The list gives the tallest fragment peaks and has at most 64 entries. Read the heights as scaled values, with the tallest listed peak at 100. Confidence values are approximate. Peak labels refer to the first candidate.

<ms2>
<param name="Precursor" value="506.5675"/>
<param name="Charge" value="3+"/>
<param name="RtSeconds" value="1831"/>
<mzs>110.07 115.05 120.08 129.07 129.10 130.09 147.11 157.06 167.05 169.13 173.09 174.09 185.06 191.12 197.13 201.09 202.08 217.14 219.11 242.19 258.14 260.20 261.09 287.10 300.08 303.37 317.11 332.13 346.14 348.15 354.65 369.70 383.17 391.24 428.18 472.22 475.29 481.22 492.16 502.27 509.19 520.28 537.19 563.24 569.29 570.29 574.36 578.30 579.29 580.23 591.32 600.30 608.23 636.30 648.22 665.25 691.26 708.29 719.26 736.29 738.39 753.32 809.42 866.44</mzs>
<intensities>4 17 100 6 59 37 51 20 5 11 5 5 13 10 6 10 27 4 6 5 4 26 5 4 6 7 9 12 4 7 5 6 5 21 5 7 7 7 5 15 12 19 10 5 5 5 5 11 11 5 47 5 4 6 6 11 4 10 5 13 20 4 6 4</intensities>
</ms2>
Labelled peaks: y1 +K = 147.11; y2 +L = 260.20; y3 +M = 391.24; y4 +E = 520.28; y5 +A = 591.32; y6 +F = 738.39; y6^2+ = 369.70; y7 +A = 809.42; b2 +SN = 202.08; b5 +D(+23.96)PV = 537.19; b6 +A = 608.23; y1-H2O = 129.10; y1-NH3 = 130.09; y2-H2O = 242.19; y4-H2O = 502.27; b2-NH3 = 185.06; b7-H2O = 691.26; a2 = 174.09; a5 = 509.19; internal PV-CO = 169.13; internal AT = 173.09; internal AF-CO = 191.12; internal PV = 197.13; internal AE = 201.09; internal AF = 219.11; internal EM = 261.09; internal AEM = 332.13; internal FAE = 348.15; imm. F = 120.08
Candidates:
1. SNDPVATAFAEMLK + an aluminium ion in place of three protons (+23.958 Da) (site open)	strong
Protein: Tropomodulin-3 (TMOD3, Q9NYL9)
Organism: Homo sapiens

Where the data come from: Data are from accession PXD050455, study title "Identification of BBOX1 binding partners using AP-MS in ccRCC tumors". Taxonomy: Homo sapiens. Conditions of this sample: material: cell-derived xenograft tumor; extract: HA-agarose immunoprecipitate, tryptic digest. Digestion was done with trypsin. MS instrument: Q Exactive HF | fragmentation: HCD.